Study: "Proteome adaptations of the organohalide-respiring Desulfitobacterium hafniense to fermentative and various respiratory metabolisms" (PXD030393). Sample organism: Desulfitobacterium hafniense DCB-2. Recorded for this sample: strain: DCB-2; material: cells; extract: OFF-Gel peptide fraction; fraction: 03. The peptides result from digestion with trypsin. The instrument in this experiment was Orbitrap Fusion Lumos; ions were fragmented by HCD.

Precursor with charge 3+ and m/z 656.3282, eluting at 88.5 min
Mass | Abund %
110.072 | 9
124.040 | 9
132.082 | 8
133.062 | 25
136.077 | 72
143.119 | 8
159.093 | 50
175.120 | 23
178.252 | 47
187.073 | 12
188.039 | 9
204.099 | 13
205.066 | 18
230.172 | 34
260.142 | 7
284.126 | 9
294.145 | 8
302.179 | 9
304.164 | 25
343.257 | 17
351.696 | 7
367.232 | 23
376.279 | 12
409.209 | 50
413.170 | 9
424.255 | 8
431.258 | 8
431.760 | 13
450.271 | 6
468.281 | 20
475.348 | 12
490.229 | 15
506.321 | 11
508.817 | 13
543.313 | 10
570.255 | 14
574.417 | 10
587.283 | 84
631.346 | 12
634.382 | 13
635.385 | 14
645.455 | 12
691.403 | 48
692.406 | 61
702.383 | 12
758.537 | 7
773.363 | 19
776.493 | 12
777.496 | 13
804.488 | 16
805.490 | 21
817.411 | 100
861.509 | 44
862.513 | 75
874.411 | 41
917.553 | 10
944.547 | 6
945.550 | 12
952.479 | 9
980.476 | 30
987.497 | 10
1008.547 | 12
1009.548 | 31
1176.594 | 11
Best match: [TMT6plex]-HTYADYLTWPGEER
Match probability: 99%
Modifications: a TMT 6/10/11-plex tag on the N-terminus
Chemical formula: C87[13C]4H128N21[15N]O27
Error: +10.4 ppm
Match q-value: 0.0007
Species: Desulfitobacterium hafniense
Residues whose order the peaks leave open: G11-E12
Marked peaks:
- 110.072: H immonium
- 136.077: Y immonium
- 159.093: W immonium
- 175.120: y1
- 187.073: int(AD)
- 230.172: intact tag
- 284.126: int(PGE)
- 294.145: y5^2+
- 304.164: y2
- 351.696: b4^2+
- 367.232: b1
- 409.209: b5^2+
- 413.170: int(PGEE)
- 450.271: b2-H2O
- 468.281: b2
- 490.229: y4
- 570.255: y5-NH3
- 587.283: y5
- 631.346: b3
- 702.383: b4
- 773.363: y6
- 817.411: b5
- 874.411: y7
- 952.479: a6
- 980.476: b6
- 987.497: y8
- 1176.594: b8-H2O